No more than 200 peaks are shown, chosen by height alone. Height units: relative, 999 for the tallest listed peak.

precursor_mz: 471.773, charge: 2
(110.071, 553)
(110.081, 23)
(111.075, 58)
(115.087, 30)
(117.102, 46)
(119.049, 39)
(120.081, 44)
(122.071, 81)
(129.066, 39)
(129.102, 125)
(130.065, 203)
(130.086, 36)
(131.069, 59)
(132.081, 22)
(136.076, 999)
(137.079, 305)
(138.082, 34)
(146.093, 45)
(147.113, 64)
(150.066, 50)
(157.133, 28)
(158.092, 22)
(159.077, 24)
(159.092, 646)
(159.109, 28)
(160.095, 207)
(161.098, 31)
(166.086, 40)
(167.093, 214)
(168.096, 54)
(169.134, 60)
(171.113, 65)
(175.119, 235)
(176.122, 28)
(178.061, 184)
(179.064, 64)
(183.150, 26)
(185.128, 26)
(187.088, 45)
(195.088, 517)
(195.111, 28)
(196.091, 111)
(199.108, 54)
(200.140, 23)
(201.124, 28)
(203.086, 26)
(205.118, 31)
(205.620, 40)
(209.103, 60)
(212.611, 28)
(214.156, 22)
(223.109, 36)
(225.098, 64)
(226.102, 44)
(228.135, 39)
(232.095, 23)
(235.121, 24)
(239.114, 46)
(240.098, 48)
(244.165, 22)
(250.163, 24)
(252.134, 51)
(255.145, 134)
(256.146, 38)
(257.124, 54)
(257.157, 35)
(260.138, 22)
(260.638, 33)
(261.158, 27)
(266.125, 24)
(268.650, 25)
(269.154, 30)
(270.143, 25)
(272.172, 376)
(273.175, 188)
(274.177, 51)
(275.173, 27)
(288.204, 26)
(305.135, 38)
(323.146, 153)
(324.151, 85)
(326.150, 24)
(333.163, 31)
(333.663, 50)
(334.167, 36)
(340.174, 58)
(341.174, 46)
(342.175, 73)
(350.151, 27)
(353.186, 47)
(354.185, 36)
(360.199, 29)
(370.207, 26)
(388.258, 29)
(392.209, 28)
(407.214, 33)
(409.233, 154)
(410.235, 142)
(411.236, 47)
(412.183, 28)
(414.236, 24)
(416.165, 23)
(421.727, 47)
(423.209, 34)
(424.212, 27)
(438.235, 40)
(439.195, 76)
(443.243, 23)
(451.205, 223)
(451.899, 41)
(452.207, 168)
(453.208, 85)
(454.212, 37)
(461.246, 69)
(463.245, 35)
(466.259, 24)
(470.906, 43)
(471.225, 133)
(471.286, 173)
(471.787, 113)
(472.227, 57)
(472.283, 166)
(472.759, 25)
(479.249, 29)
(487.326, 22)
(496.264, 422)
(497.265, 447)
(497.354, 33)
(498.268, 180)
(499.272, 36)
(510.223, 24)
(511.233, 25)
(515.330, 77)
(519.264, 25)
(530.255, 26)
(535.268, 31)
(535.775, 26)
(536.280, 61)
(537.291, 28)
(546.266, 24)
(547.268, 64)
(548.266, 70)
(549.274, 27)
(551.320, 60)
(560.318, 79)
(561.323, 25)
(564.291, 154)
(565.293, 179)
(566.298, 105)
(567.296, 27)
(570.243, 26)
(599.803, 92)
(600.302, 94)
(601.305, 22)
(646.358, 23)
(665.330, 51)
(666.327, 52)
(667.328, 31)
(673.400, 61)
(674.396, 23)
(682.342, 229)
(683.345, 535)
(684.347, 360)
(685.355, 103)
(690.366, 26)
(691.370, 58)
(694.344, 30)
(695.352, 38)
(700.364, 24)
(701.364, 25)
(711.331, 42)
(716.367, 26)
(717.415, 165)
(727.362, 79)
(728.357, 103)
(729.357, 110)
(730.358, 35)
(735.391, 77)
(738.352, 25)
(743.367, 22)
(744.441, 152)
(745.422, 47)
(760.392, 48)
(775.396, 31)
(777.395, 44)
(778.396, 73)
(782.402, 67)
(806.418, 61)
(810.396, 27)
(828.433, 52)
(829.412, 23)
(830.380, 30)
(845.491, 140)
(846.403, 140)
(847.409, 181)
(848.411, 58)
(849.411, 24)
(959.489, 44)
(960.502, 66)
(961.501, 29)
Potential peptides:
1. PTALVTQGR, fairly confident, 90%
Mods: none; Chemical formula: C40H71N13O13; Bond coverage: 7 of 8; Protein match: Mediator of DNA damage checkpoint protein 1 (Mdc1, Q5PSV9); Residues: 1314-1322; Order not fixed by the main ion series: Q7-G8
Peaks accounted for:
158.092: y1-17
171.113: a2
175.119: y1
176.122: y1 M+1
199.108: b2
252.134: b3-18
270.143: b3
360.199: y3
414.236: y8-18^2
443.243: y4-18
461.246: y4
560.318: y5
561.323: y5 M+1
673.400: y6
744.441: y7
845.491: y8

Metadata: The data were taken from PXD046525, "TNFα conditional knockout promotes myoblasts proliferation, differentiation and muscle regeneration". Material from Mus musculus was analysed. Experimental condition: material: primary myoblasts; genotype: floxed control (Tnf flox); time: 2 days differentiation; extract: nuclear protein fraction. Proteins were digested with trypsin. Acquisition: HCD on Orbitrap Exploris 480.